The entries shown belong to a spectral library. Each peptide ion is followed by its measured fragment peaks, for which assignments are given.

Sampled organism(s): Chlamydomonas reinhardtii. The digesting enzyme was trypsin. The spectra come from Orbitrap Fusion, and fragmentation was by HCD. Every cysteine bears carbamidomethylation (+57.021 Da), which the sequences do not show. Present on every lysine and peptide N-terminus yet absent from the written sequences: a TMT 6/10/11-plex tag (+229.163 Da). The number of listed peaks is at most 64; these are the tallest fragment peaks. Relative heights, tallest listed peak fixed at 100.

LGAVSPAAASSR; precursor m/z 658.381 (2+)
158.092	5	y1-NH3
173.150	5	?
173.465	7	?
173.484	4	?
175.119	19	y1
176.160	4	?
188.159	3	?
230.114	5	int AAS
230.170	52	whole tag
245.125	6	y2-NH3
248.181	9	?
315.259	17	a1
332.157	6	y3-NH3
343.254	24	b1
376.278	5	?
377.739	7	?
398.206	4	int PAAAS
400.275	9	b2
403.193	3	y4-NH3
413.257	6	?
420.222	3	y4
443.322	4	a3
448.774	7	?
471.313	20	b3
491.261	3	y5
542.390	4	a4
570.383	23	b4
625.854	4	?
626.364	5	?
626.849	4	?
629.427	3	?
637.373	5	?
639.408	5	b5-H2O
640.392	3	?
642.325	4	y7-NH3
643.380	10	?
649.379	24	prec-H2O 2+
660.354	5	?
670.362	3	?
729.355	3	y8-NH3
746.382	24	y8
825.510	15	b7
845.452	18	y9
868.549	4	a8
892.505	3	?
896.543	14	b8
916.481	12	y10
939.562	3	?
940.544	3	?
956.490	3	y11-NH3
967.581	13	b9
973.509	70	y11
1039.576	6	?
1054.614	7	b10
1085.581	9	?
1086.591	31	?
1123.630	3	b11-H2O
1140.619	5	?
1141.636	9	b11
1143.606	9	?
1144.590	3	?
1157.632	7	?
1158.627	60	?
1160.640	100	?
ID confidence: firm

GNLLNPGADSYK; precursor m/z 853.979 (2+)
120.081	2	?
132.850	2	?
134.792	2	?
173.461	12	?
173.481	21	?
175.118	6	?
176.160	5	?
222.957	5	?
230.171	49	whole tag
248.181	7	?
274.180	5	?
287.193	7	b1
332.612	3	?
343.255	6	?
376.279	26	y1
381.844	4	?
397.243	5	?
401.234	16	b2
430.294	5	?
455.062	5	?
470.266	5	?
486.325	20	a3
509.360	5	?
512.782	5	?
514.318	33	b3
539.336	5	y2
599.403	6	?
626.372	42	y3
627.403	48	b4
661.912	5	?
713.458	6	?
741.447	87	b5
778.424	5	?
801.931	6	?
812.411	12	?
821.454	5	?
821.990	5	?
824.447	6	?
831.439	6	?
835.444	5	?
844.456	8	?
844.969	21	prec-H2O 2+
845.464	41	prec-NH3 2+
848.132	5	?
862.113	5	?
869.459	11	y6
948.503	5	y7-H2O
965.500	7	?
966.513	100	y7
1063.522	8	y8-NH3
1080.552	35	y8
1081.581	27	b9
1168.608	6	b10
1193.640	11	y9
1203.593	7	?
1271.678	5	?
1303.683	6	?
1335.080	5	?
1477.780	6	?
1478.697	5	?
1531.786	5	?
1549.825	16	?
1551.815	20	?
1552.824	35	?
ID confidence: firm